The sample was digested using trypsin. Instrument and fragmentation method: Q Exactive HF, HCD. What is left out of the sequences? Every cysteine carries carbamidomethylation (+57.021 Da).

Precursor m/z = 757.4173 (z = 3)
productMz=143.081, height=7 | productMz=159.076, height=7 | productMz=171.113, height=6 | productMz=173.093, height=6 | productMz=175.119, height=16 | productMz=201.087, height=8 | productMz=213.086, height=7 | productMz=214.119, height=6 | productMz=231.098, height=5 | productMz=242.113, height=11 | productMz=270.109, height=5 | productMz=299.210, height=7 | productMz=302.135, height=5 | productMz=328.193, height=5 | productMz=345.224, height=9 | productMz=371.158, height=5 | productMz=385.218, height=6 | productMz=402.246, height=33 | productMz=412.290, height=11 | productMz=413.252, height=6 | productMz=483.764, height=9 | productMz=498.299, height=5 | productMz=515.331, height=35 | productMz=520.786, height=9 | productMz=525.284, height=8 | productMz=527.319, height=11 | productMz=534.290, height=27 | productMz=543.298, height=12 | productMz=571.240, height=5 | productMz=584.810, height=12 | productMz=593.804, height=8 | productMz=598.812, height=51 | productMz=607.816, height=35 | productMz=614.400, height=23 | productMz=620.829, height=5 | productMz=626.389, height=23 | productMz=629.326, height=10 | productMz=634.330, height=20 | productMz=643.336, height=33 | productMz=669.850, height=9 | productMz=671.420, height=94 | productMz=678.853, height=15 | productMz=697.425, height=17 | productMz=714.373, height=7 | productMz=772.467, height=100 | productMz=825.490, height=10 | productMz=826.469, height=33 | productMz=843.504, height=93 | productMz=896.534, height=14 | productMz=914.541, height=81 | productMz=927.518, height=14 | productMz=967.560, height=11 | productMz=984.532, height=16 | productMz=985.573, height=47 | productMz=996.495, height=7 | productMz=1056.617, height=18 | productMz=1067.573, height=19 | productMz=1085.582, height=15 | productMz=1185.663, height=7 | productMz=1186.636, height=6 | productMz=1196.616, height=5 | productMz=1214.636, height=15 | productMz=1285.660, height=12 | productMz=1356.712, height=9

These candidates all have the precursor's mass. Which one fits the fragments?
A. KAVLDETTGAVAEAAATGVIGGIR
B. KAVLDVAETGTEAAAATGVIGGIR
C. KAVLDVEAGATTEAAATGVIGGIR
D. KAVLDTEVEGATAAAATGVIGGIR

Which one? B, KAVLDVAETGTEAAAATGVIGGIR. For the b and y ions, the match counts are 21 for A, 29 for B, 20 for C and 21 for D.

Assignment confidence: near certain, 99%
Peak assignments: 143.081 internal AA, 159.076 internal TG, 171.113 internal AV, 173.093 internal AT, 175.119 y1, 201.087 internal AE, 213.086 internal ET-H2O, 214.119 internal AAA, 231.098 internal ET, 299.210 b3, 302.135 internal AET, 345.224 y3, 385.218 y4-NH3, 402.246 y4, 412.290 b4, 413.252 y9-H2O^2+, 483.764 b10-H2O^2+, 498.299 y5-NH3, 515.331 y5, 527.319 b5, 534.290 b11-H2O^2+, 543.298 b11^2+, 598.812 b12-H2O^2+, 607.816 b12^2+, 614.400 y6, 626.389 b6, 634.330 b13-H2O^2+, 643.336 b13^2+, 669.850 b14-H2O^2+, 671.420 y7, 678.853 b14^2+, 697.425 b7, 714.373 b15^2+, 772.467 y8, 825.490 y9-H2O, 826.469 b8, 843.504 y9, 896.534 y10-H2O, 914.541 y10, 927.518 b9, 967.560 y11-H2O, 984.532 b10, 985.573 y11, 1056.617 y12, 1067.573 b11-H2O, 1085.582 b11, 1185.663 y13, 1186.636 a12, 1196.616 b12-H2O, 1214.636 b12, 1285.660 b13, 1356.712 b14